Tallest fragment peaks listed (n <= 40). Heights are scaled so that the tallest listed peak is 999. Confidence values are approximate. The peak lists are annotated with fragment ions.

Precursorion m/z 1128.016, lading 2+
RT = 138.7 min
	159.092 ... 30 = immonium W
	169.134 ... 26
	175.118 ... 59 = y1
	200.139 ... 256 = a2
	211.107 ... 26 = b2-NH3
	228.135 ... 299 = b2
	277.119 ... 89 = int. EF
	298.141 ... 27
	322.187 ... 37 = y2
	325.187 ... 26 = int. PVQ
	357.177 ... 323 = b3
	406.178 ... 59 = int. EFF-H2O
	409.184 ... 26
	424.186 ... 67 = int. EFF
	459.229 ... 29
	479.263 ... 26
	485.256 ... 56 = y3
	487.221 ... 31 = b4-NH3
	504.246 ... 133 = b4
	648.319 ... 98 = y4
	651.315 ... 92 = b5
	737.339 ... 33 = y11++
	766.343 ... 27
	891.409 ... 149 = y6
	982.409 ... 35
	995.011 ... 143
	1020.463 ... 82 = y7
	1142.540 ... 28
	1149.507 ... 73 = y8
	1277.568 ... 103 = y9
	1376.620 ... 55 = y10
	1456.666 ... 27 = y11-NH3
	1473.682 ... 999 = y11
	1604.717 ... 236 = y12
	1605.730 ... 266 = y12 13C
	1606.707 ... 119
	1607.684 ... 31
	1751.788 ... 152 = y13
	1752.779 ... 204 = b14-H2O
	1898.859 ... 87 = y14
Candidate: NIEFFMPVQEEGWYYFR
Assignment confidence: almost certain
Mods: none
Calculated monoisotopic mass: 2254.0194 Da
Explained intensity: 89%
Backbone bonds with an ion: 14 of 16
Protein: FecR protein domain-containing protein (Bd3031, Q6MIW4)
Position in protein: 865-881
Neutral mass: 2254.017 Da

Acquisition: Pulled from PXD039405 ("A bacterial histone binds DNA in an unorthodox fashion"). Proteins were proteolysed with trypsin. Method used for fragmentation: HCD.